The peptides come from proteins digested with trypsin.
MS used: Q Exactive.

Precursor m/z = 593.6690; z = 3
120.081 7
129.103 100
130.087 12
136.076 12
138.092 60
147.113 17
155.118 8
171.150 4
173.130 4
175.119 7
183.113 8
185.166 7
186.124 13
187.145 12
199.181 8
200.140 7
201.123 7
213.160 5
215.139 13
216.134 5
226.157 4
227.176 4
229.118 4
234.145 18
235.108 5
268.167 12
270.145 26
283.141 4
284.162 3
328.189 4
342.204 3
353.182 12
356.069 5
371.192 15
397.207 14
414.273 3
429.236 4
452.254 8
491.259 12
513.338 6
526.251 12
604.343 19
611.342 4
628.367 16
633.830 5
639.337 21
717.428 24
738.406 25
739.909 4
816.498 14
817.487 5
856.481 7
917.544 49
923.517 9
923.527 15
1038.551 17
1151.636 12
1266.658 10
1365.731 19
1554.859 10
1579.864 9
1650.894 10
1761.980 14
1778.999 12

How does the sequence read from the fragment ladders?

The precursor is at m/z 593.6690, its charge is 3+, and its neutral mass is 1777.985 Da.

y fragments, read from the C-terminus, starting with one water and one proton (19.018):
y1 147.113: +128.095 = K
y2 234.145: +87.032 = S
y3 397.207: +163.062 = Y
y4 526.251: +129.044 = E
y5 639.337: +113.086 = L/I
y6 738.406: +99.069 = V
y8 923.517: +185.111 = a gap that fits G + K (order open)
y9 1038.551: +115.034 = D
y10 1151.636: +113.085 = L/I
y11 1266.658: +115.022 = D
y12 1365.731: +99.073 = V
y14 1579.864: +214.133 = a gap that fits L/I + T (order open)
y15 1650.894: +71.030 = A
Taking the last y ion from MH+ leaves 128.10 = K

b ladder, starting at 1.007 for a proton, read from the N-terminus:
b2 200.140: +199.133 = a gap that fits A + K (order open)
b4 414.273: +214.133 = a gap that fits L/I + T (order open)
b5 513.338: +99.065 = V
b6 628.367: +115.029 = D
b8 856.481: +228.114 = a gap that fits D + L/I, or E + V (order open)

These steps get as far as KA[214.133]VDLD[185.111]VLEYSK, leaving the gaps open. L stands for leucine or isoleucine, which have the same mass.

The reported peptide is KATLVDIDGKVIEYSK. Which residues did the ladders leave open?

TL weighs 214.132, for the gap of 214.133.
GK weighs 185.116, for the gap of 185.111.
The whole peptide comes to 1777.983 Da, against 1777.985 measured.

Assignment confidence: 99%
Peak labels: 129.10 = y1-H2O | 130.09 = y1-NH3 | 136.08 = imm(Y) | 147.11 = y1 | 183.11 = b2-NH3 | 200.14 = b2 | 216.13 = y2-H2O | 234.15 = y2 | 284.16 = b3-NH3 | 328.19 = int. LVD | 342.20 = int. VIE | 397.21 = y3 | 414.27 = b4 | 429.24 = int. TLVD | 513.34 = b5 | 526.25 = y4 | 611.34 = b6-NH3 | 628.37 = b6 | 633.83 = y11++ | 639.34 = y5 | 738.41 = y6 | 739.91 = y13++ | 856.48 = b8 | 923.52 = y8 | 1038.55 = y9 | 1151.64 = y10 | 1266.66 = y11 | 1365.73 = y12 | 1579.86 = y14 | 1650.89 = y15 | 1779.00 = precursor